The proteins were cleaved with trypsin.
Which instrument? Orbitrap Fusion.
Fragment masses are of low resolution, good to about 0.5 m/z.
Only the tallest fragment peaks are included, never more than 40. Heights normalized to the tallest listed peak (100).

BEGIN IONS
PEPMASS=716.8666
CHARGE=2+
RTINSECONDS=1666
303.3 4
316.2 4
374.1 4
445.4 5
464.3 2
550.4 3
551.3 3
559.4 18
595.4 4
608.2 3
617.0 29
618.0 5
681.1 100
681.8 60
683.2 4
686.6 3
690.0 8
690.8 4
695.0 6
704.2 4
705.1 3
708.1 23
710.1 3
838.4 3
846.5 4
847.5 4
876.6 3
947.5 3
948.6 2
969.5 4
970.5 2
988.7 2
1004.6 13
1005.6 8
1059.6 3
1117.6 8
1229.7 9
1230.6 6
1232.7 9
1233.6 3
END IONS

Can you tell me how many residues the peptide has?
Peptide length = 13 residues.

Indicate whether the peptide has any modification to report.
No modification to report.

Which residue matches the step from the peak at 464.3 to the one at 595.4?
That is a gap of 131.1, so it matches methionine (M) (residue mass 131.0).

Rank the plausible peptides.
TVDLGTHNMFIGK
Assignment confidence: 99%
Could also be: none found

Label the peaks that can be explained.
y4: 464.3
y5: 595.4
y7: 846.5
y8: 947.5
y9: 1004.6
y10: 1117.6
y11: 1232.7
y11^2: 617.0
b3: 316.2
b8: 838.4
b9: 969.5
b11: 1229.7
y10^2 or a6: 559.4
p-18^2: 708.1
y8 13C: 948.6
b9 13C: 970.5
y9 13C: 1005.6
b11 13C: 1230.6
y11 13C: 1233.6

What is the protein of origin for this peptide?
High molecular weight rubredoxin (hrb_1, A0A6N3HNF0), residues 211 to 223; the same sequence is also encoded elsewhere (other genes: 2).